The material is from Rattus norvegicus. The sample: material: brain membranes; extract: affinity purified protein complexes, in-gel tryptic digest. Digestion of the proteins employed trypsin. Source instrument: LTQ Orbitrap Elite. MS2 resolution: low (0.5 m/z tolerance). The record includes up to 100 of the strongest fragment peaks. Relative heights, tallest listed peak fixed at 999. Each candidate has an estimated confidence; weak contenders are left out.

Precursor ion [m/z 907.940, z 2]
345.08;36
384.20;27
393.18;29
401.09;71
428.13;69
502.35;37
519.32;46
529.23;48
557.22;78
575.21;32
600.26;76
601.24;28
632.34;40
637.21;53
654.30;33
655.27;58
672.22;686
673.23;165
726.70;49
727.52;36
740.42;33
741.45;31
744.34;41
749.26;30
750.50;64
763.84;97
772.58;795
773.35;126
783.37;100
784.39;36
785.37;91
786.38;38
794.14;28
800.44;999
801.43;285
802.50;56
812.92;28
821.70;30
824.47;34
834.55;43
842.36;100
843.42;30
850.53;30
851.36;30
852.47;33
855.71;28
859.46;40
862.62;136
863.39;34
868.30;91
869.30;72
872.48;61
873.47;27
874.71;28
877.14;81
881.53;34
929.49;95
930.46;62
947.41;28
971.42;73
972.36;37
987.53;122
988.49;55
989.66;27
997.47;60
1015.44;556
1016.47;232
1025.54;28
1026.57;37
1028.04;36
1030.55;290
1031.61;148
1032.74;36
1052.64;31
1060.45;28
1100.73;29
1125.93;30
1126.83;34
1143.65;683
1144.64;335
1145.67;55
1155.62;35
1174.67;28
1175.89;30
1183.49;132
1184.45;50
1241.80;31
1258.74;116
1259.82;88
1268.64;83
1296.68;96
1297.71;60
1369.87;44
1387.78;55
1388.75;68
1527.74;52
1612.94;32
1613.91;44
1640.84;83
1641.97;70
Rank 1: unidentified